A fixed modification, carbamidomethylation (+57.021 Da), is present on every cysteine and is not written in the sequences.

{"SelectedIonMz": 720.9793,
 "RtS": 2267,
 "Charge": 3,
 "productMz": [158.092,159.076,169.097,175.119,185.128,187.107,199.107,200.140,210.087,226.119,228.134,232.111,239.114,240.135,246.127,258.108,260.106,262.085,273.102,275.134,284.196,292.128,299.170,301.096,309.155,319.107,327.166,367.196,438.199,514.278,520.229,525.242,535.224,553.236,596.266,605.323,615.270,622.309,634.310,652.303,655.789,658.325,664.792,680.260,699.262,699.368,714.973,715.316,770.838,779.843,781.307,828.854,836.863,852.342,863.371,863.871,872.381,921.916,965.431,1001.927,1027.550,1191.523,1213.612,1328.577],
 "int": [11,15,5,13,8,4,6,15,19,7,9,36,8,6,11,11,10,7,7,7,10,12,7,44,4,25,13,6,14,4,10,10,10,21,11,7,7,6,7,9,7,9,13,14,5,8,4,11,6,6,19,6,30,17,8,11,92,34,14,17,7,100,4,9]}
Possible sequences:
1. GTCVANETHPELATCACNR	confident
Formula: C84H137N29O32S3; Monoisotopic mass: 2159.9147 Da; Precursor mass error: +0.7 ppm; Share of listed intensity explained: 68%; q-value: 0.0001; Protein match: High cysteine membrane protein Group 1 (GL50803_0015317, A8BRY1); Order not shown by the fragments: G1-T2, P10-E11, A16-N18
Peak labels: y(10) (1191.523), y(15)++ (872.381), b(3)-H2O (301.096), internal CV-CO (232.111), y(16)++ (921.916), y(14)++ (836.863), b(3) (319.107), y(6) (781.307), y(17)++ (1001.927), y(7) (852.342), b(2) (159.076), y(5) (680.260), y(8) (965.431), y(11)++ (664.792), y(1) (175.119), y(1)-NH3 (158.092), y(10)++ (596.266), y(12)++ (715.316), y(15)-NH3++ (863.871), internal CV (260.106), y(4) (520.229), y(11) (1328.577), internal LA (185.128), internal TH (239.114), y(15)-H2O++ (863.371), internal TC (262.085), y(11)-H2O++ (655.789), y(13)++ (779.843), y(13)-H2O++ (770.838), precursor-H2O+++ (714.973)

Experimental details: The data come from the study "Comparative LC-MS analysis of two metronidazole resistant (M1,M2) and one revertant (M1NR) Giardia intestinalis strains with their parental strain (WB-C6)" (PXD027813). In terms of species, the sample is from Giardia lamblia ATCC 50803. Sample conditions: material: trophozoite cells; medium: TYI-S-33; strain: WB-C6; genotype: parental, metronidazole sensitive. The protein sample was treated with trypsin for digestion. MS/MS on Q Exactive Plus, fragmentation by HCD.